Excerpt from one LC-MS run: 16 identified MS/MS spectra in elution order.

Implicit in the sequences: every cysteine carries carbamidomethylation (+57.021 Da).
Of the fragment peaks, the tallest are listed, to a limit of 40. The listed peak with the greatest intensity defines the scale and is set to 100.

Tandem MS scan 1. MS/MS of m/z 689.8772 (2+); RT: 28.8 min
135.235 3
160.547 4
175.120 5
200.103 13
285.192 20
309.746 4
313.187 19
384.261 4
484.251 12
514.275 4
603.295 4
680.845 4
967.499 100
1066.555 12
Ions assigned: y1 +R at 175.120; y4 +HTT at 514.275; y8 at 967.499; y8++ at 484.251; b3 +AAG at 200.103; b4 +L at 313.187; a4 at 285.192
ID: AAGLVPEQVHTTR
Confidence in the match: 90%
Formula: C59H99N19O19 | Calculated mass: 1377.7365 Da | Bond coverage: 5 of 12 | Source protein: DUF1489 family protein (BruAb1_1180, Q57CW5)

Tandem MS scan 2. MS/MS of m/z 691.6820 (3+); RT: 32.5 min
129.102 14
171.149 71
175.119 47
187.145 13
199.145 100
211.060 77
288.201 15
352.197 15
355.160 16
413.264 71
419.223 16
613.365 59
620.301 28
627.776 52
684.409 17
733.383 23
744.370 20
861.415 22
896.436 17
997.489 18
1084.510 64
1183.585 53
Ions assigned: y1 +R at 175.119; y2 +I at 288.201; y5 +PDI at 613.365; y6 +A at 684.409; y15++ at 744.370; y17++ +SF at 861.415; y18+++ +H at 620.301; b3 +TIH at 352.197; a2 at 187.145
ID: TIHSFHTEGAGGGHAPDIIR
Confidence in the match: 90%
Formula: C90H137N29O28 | Calculated mass: 2072.0188 Da | Bond coverage: 7 of 19 | Source protein: Urease subunit alpha 1 (ureC1, Q93T81)
Looks chimeric with: VVVSTYQSVSGAGK (2+), giving b2 at 199.145; y5 at 419.223; y8 at 733.383; y10 at 997.489; y12 at 1183.585

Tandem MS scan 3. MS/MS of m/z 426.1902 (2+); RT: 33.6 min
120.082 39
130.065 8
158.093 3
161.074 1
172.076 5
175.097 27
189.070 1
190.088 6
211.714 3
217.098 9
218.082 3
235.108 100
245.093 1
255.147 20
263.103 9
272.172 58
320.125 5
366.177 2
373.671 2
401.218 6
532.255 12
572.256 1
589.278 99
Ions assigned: y2 +PR at 272.172; y3 +E at 401.218; y4 +M at 532.255; y5 +G at 589.278; b2 +DF at 263.103; b3 +G at 320.125; y1-NH3 at 158.093; y2-NH3 at 255.147; y5-NH3 at 572.256; b2-H2O at 245.093; a2 at 235.108; int GM-CO at 161.074; int GM at 189.070; immonium F at 120.082
ID: DFGMEPR
Confidence in the match: 99%
Formula: C36H54N10O12S | Calculated mass: 850.3643 Da | Bond coverage: 4 of 6 | Source protein: Probable periplasmic serine endoprotease DegP-like (htrA, P0C114)

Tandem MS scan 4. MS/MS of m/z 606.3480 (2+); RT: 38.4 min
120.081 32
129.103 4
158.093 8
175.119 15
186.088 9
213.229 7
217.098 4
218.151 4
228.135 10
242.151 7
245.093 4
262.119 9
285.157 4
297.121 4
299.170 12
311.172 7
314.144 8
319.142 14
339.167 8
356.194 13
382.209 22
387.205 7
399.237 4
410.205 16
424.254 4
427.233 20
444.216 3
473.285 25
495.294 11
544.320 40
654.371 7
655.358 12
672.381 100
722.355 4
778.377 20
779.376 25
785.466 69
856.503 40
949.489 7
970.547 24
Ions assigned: y1 +R at 175.119; y5 at 473.285; y6 +A at 544.320; y7 +Q at 672.381; y8 +I at 785.466; y9 +A at 856.503; y10 +N at 970.547; b3 +AGL at 242.151; b4 +N at 356.194; b5 +A at 427.233; y1-NH3 at 158.093; y4-NH3 at 399.237; y7-NH3 at 655.358; b4-NH3 at 339.167; b5-NH3 at 410.205; int NA at 186.088; int LN at 228.135; int GLN at 285.157; int LNA at 299.170
ID: AGLNAIQAGAVAR
Confidence in the match: 99%
Formula: C51H90N18O16 | Calculated mass: 1210.6782 Da | Bond coverage: 7 of 12 | Source protein: Malate/L-lactate dehydrogenase family protein (BruAb2_0939, F8WJV0)

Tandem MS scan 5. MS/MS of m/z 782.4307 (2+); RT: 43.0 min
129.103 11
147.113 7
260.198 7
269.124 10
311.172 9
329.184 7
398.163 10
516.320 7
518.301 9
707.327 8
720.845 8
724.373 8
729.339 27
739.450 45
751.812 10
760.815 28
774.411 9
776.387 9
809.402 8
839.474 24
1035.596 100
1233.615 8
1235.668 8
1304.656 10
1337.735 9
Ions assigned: y1 +K at 147.113; y2 +L at 260.198; y5 +ANA at 516.320; y8 +HSV at 839.474; y10 +PV at 1035.596; y10++ at 518.301; y12 +AE at 1235.668; b4 at 329.184; b13 at 1233.615; b14 +A at 1304.656; y1-H2O at 129.103; b4-H2O at 311.172
ID: AGLSAEPVHSVANALK
Confidence in the match: 90%
Formula: C68H114N20O22 | Calculated mass: 1562.8417 Da | Bond coverage: 7 of 15 | Source protein: tetrahydrofolate synthase (folC, Q57AF4)

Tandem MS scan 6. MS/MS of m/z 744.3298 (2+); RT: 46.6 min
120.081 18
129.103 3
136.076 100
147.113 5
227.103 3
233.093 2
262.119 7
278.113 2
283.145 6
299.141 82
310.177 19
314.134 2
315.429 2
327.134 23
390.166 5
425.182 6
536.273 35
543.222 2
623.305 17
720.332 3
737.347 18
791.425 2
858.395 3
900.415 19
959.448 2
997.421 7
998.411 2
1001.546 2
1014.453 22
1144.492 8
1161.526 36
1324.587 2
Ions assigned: y1 +K at 147.113; y2 +Y at 310.177; y4 +PE at 536.273; y5 +S at 623.305; y6 +N at 737.347; y7 +Y at 900.415; y8 +N at 1014.453; y9 +F at 1161.526; y10 +Y at 1324.587; b2 +YY at 327.134; y1-H2O at 129.103; y8-NH3 at 997.421; y9-NH3 at 1144.492; a2 at 299.141; int PE at 227.103; int FN at 262.119; int NY at 278.113; int SPE at 314.134; int PEY at 390.166; int YFN at 425.182; immonium F at 120.081; immonium Y at 136.076
ID: YYFNYNSPEYK
Confidence in the match: 99%
Formula: C72H90N14O21 | Calculated mass: 1486.6405 Da | Bond coverage: 9 of 10 | Source protein: ABC transporter, periplasmic substrate-binding protein (BruAb2_0952, Q576V0)

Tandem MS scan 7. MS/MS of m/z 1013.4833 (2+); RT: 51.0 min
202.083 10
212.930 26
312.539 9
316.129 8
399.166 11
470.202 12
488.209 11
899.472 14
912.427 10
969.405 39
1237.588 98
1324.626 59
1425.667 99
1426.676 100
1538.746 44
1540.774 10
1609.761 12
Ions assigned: y7 at 912.427; y10 +PEV at 1237.588; y11 +S at 1324.626; y12 +T at 1425.667; y13 +I at 1538.746; y14 +A at 1609.761; b2 +NS at 202.083; b3 +N at 316.129; b5 +TA at 488.209; b4-H2O at 399.166; b5-H2O at 470.202; y12 iso1 at 1426.676
ID: NSNTAITSPEVVENMTYR
Confidence in the match: 90%
Formula: C84H136N24O32S | Calculated mass: 2024.9473 Da | Bond coverage: 8 of 17 | Source protein: Putative tartrate transporter (BruAb2_0139, Q579U9)

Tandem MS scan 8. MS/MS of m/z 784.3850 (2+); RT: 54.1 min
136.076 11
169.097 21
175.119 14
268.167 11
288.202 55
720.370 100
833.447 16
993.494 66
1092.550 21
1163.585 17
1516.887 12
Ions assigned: y1 +R at 175.119; y2 +I at 288.202; y6 at 720.370; y7 +L at 833.447; y8 +C at 993.494; y9 +V at 1092.550; y10 +A at 1163.585; int PA at 169.097; int PAV at 268.167; immonium Y at 136.076
ID: YGSPAVCLPGYDIR
Confidence in the match: 99%
Formula: C70H106N18O21S | Calculated mass: 1566.7501 Da | Bond coverage: 7 of 13 | Source protein: PrpE, propionate--CoA ligase (prpE, Q57BE9)

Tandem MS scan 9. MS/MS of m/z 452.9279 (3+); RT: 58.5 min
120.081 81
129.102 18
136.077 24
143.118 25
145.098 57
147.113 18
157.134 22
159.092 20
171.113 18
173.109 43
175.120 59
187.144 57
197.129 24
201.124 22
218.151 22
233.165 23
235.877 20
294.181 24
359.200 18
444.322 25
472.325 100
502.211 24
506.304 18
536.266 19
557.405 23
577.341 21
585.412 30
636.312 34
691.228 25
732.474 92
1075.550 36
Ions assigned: y1 +K at 147.113; y2 +A at 218.151; y4 +LL at 444.322; y5 +I at 557.405; b4 at 502.211; y1-H2O at 129.102; y2-NH3 at 201.124
ID: INNCLGQILLAK
Confidence in the match: 90%
Formula: C59H105N17O17S | Calculated mass: 1355.7595 Da | Bond coverage: 5 of 11 | Source protein: Tryptophan synthase beta chain (trpB, Q57AF0)

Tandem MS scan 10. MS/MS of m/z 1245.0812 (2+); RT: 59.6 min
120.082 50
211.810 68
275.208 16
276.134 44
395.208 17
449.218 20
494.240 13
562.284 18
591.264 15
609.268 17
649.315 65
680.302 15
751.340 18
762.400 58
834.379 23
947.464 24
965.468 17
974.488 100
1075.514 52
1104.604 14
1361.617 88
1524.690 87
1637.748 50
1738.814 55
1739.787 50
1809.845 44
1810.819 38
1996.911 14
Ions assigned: y2 +KK at 275.208; y5 +GDD at 562.284; y6 +S at 649.315; y7 +I at 762.400; y9 +PD at 974.488; y10 +T at 1075.514; y13 +GND at 1361.617; y14 +Y at 1524.690; y15 +L at 1637.748; y16 +T at 1738.814; y17 +A at 1809.845; b3 +GAF at 276.134; b5 +FA at 494.240; b6 +D at 609.268; b7 +A at 680.302; b8 +A at 751.340; b10 +TL at 965.468; b9-H2O at 834.379; b10-H2O at 947.464; immonium F at 120.082
ID: GAFFADAATLYGNDTPDISGDDKK
Confidence in the match: 99%
Formula: C109H161N27O40 | Calculated mass: 2488.1394 Da | Bond coverage: 14 of 23 | Source protein: Outer membrane protein assembly factor BamA (bamA, Q57CY5)

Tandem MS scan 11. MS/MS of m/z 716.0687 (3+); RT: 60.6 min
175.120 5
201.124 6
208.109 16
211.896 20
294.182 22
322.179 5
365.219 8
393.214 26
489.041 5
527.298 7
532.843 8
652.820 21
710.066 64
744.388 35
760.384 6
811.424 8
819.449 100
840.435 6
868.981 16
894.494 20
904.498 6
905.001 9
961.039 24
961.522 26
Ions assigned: y1 +R at 175.120; y6 at 744.388; y14++ at 819.449; y15++ +V at 868.981; y16++ +A at 904.498; y17++ +L at 961.039; b2-H2O at 208.109; b3-NH3 at 322.179; b4-NH3 at 393.214; precursor-H2O+++ at 710.066; y16++ iso1 at 905.001
ID: QPLAVPEVIAIRDPETLER
Confidence in the match: 90%
Formula: C95H160N26O30 | Calculated mass: 2145.1794 Da | Bond coverage: 6 of 18 | Source protein: Pantothenate synthetase (panC, Q57F30)

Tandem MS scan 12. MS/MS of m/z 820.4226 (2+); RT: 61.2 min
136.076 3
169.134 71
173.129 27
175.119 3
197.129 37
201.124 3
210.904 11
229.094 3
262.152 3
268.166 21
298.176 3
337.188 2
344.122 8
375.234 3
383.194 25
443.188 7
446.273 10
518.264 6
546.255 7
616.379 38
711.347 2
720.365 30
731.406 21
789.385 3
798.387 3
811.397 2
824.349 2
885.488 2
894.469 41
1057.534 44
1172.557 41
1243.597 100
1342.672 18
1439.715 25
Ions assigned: y1 +R at 175.119; y2 +S at 262.152; y3 +L at 375.234; y4 +A at 446.273; y6 +GL at 616.379; y7 +D at 731.406; y8 +Y at 894.469; y9 +Y at 1057.534; y10 +D at 1172.557; y11 +A at 1243.597; y12 +V at 1342.672; y13 +P at 1439.715; y13++ at 720.365; b2 +SI at 201.124; b3 +P at 298.176; a2 at 173.129; int PV-CO at 169.134; int PV at 197.129; int PVA at 268.166; int PVAD at 383.194; int PVADY at 546.255; immonium Y at 136.076
ID: SIPVADYYDGLALSR
Confidence in the match: 99%
Formula: C74H114N18O24 | Calculated mass: 1638.8253 Da | Bond coverage: 12 of 14 | Source protein: Uncharacterized protein (BruAb1_1798, Q57B70)

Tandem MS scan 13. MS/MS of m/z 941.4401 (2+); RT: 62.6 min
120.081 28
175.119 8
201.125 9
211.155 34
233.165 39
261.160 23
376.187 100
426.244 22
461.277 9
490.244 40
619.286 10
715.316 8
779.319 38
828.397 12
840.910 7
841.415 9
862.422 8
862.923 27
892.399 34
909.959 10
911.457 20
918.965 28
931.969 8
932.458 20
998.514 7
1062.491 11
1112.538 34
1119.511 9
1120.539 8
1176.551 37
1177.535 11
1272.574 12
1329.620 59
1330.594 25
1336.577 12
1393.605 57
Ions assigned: y1 +R at 175.119; y4 +PM[Oxidation]A at 490.244; y5 +E at 619.286; y6 +C at 779.319; y7 +L at 892.399; y11 at 1176.551; y12 +C at 1336.577; y13 +G at 1393.605; b2 +FL at 261.160; b3 +D at 376.187; y4-CH4SO at 426.244; y6-CH4SO at 715.316; y7-CH4SO at 828.397; y9-CH4SO at 998.514; y12-CH4SO at 1272.574; a2 at 233.165; immonium F at 120.081
ID: FLDIGCGGGLLCEPM[Oxidation]AR
Confidence in the match: 99%
Formula: C79H128N22O25S3 | Calculated mass: 1880.8583 Da | Bond coverage: 10 of 16 | Source protein: Ubiquinone biosynthesis O-methyltransferase (ubiG, Q2YLN5)

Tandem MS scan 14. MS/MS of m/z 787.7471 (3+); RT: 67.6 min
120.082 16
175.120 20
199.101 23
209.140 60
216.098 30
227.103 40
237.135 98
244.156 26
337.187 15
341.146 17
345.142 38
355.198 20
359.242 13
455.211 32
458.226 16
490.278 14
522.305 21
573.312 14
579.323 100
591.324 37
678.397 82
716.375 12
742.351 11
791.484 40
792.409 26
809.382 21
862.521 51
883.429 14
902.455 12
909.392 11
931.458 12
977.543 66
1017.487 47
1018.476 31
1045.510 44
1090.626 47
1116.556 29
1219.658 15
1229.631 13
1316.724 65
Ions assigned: y1 +R at 175.120; y3 +AI at 359.242; y4 +Y at 522.305; y5 +G at 579.323; y6 +V at 678.397; y7 +L at 791.484; y8 +A at 862.521; y9 +D at 977.543; y10 +L at 1090.626; y11 +E at 1219.658; y12 +P at 1316.724; b2 +HV at 237.135; b5 +PGV at 490.278; b6 +T at 591.324; b9 +PEN at 931.458; b10 +N at 1045.510; b6-H2O at 573.312; b17-NH3++ at 883.429; a2 at 209.140; int PE at 227.103; int PEN at 341.146; int PGVT at 355.198
ID: HVPGVTPENNPELDALVGYAIR
Confidence in the match: 99%
Formula: C105H165N29O33 | Calculated mass: 2360.2125 Da | Bond coverage: 15 of 21 | Source protein: Lysine--tRNA ligase (lysS, Q578R8)

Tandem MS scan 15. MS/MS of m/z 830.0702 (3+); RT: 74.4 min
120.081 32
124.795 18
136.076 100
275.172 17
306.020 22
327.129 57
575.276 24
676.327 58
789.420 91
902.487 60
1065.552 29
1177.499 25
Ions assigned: y3 +GAK at 275.172; y6 +NAD at 575.276; y7 +T at 676.327; y8 +L at 789.420; y9 +I at 902.487; y10 +Y at 1065.552; b12 at 1177.499; int PGGD at 327.129; immonium F at 120.081; immonium Y at 136.076
ID: TGTEYDIAPGGDVFYILTNADGAK
Confidence in the match: 90%
Formula: C111H166N26O39 | Calculated mass: 2487.1805 Da | Bond coverage: 7 of 23 | Source protein: PtrB, protease (ptrB, Q57EG6)

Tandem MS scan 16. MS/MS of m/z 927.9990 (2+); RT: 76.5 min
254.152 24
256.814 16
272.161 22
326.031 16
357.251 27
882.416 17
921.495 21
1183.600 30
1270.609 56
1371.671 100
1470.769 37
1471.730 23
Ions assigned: y7 at 921.495; y9 +FD at 1183.600; y10 +S at 1270.609; y11 +T at 1371.671; y12 +V at 1470.769; b3 +LTG at 272.161; b3-H2O at 254.152
ID: LTGIVTSFDNFCVLLR
Confidence in the match: 90%
Formula: C84H135N21O24S | Calculated mass: 1853.9710 Da | Bond coverage: 6 of 15 | Source protein: RNA-binding protein Hfq (hfq, P0C107)

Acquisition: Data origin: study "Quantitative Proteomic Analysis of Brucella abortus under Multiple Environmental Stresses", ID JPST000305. Taxon: Brucella abortus. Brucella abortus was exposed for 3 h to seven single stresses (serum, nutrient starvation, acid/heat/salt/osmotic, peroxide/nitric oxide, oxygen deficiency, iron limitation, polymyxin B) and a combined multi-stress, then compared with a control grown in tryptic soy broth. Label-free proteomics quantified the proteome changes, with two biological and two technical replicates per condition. Sample details: strain: 104-M; material: cells. The protease here was trypsin. The mass spectrometer was Q Exactive.